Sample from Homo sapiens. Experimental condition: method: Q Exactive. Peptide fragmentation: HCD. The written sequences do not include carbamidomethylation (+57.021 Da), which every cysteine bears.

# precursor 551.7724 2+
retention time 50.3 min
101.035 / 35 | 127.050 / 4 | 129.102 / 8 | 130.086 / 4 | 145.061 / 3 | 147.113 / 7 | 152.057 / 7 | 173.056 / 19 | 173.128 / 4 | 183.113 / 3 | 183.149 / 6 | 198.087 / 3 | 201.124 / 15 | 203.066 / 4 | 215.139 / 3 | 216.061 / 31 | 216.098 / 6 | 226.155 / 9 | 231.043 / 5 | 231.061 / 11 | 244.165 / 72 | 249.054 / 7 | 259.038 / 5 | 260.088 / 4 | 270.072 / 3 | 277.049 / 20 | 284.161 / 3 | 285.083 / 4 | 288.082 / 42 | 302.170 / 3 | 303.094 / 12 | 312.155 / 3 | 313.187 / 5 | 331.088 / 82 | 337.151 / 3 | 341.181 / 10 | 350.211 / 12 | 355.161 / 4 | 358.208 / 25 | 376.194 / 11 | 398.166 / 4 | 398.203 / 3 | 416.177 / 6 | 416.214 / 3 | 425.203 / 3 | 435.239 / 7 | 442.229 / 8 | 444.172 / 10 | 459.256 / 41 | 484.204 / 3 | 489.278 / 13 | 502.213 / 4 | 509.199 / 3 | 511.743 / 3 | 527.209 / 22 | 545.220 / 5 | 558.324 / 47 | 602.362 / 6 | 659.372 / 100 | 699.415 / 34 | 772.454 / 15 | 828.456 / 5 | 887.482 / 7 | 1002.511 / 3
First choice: (carb)-GDDLTVTNPK
Confidence: very strong
Molecular formula: C45H75N13O19; Share of listed intensity explained: 72%; Neutral mass: 1101.530 Da
Fragment annotation:
b1 101.035
y1-H2O 129.102
y1-NH3 130.086
y1 147.113
internal TV-CO 173.128
internal TV-H2O 183.113
internal TN-H2O 198.087
internal TV 201.124
internal DD-CO 203.066
internal LT 215.139
b2 216.061
internal TN 216.098
y2-H2O 226.155
internal DD 231.061
y2 244.165
internal TVT-H2O 284.161
internal TVT 302.170
a3 303.094
b3 331.088
y3-NH3 341.181
y3 358.208
a4 416.177
internal TVTN 416.214
y8-H2O(2+) 435.239
y4-NH3 442.229
b4 444.172
y4 459.256
b5-H2O 527.209
b5 545.220
y5 558.324
y6 659.372
y7 772.454
y8 887.482
y9 1002.511